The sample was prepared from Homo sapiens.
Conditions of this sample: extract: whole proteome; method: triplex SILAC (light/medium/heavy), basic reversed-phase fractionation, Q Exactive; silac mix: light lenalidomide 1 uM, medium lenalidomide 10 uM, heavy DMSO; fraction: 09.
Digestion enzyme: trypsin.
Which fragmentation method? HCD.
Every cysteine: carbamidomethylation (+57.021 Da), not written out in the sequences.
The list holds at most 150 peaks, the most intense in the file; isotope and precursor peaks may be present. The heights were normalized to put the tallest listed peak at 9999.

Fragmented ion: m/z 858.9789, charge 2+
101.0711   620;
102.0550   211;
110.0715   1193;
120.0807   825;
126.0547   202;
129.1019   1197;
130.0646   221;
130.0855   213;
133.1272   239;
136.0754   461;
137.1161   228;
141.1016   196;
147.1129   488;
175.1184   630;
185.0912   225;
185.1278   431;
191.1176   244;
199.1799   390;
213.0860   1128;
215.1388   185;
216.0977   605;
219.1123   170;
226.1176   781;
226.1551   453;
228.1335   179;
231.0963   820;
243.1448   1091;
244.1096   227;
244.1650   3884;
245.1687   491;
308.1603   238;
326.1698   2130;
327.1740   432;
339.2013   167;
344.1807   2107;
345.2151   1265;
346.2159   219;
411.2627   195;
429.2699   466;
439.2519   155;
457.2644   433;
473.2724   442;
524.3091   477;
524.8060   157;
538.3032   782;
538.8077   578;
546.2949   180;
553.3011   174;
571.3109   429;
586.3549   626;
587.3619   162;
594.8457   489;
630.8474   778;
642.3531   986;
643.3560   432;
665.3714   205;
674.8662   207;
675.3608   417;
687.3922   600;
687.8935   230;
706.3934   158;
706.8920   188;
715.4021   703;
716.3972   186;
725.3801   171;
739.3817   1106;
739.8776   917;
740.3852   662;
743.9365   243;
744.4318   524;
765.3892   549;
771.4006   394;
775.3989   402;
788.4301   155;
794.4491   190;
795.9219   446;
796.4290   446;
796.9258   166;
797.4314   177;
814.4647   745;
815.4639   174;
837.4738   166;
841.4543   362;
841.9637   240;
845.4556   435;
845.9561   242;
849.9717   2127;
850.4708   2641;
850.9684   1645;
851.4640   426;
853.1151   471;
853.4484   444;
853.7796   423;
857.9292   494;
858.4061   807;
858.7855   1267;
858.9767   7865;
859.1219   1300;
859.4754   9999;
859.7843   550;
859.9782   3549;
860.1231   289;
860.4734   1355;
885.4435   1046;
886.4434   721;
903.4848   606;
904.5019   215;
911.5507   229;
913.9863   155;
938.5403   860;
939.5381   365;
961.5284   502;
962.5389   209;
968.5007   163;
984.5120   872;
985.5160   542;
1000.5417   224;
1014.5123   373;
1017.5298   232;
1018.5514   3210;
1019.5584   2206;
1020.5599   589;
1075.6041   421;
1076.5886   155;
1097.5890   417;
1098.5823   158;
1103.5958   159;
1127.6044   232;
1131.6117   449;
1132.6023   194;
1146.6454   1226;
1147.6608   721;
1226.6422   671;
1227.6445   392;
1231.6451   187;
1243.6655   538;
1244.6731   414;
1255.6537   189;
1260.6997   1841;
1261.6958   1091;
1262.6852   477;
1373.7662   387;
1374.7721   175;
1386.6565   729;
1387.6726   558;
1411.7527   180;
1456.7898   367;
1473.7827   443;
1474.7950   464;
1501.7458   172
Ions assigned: imm(Q) (101.07), a1 (102.06), imm(F) (120.08), y1-H2O (129.10), y1-NH3 (130.09), y1 (147.11), b2-H2O (213.09), internal TL (215.14), y2-H2O (226.16), internal IN (228.13), b2 (231.10), internal NK (243.14), y2 (244.17), y2 isotope (245.17), b3-H2O (326.17), b3-H2O isotope (327.17), b3 (344.18), y3 (345.22), y3 isotope (346.22), a4 (429.27), b4-H2O (439.25), b4 (457.26), y4 (473.27), b5-H2O (553.30), b5 (571.31), y5 (586.35), y5 isotope (587.36), y11^2 (630.85), y12^2 (687.39), y12^2 isotope (687.89), y6 (715.40), y13^2 (743.94), y14^2 (794.45), y7 (814.46), y7 isotope (815.46), p-H2O^2 (849.97), p-NH3^2 (850.47), p-NH3^2 isotope (850.97), p-NH3^2 2nd isotope (851.46), p^2 (858.98), p^2 isotope (859.48), p^2 2nd isotope (859.98), p^2 3rd isotope (860.47), b8 (903.48), y8 (961.53), y8 isotope (962.54), y9-H2O (1000.54), y9 (1018.55), y9 isotope (1019.56), y9 2nd isotope (1020.56), b10 (1131.61), y10 (1146.65), y11-NH3 (1243.67), y11-NH3 isotope (1244.67), y11 (1260.70), y11 isotope (1261.70), y12 (1373.77), y12 isotope (1374.77), b13-NH3 (1456.79), b13 (1473.78), b13 isotope (1474.80)
Proposed sequence: ETLINKGFVEIQTPK
How sure: 0.99
Next best: -
Modified residues: none; Matched intensity: 65%; Backbone bonds with an ion: 14 of 14; Source protein: Aspartate--tRNA ligase, cytoplasmic (DARS1, P14868); Protein positions: 208-222; Order taken from the database: none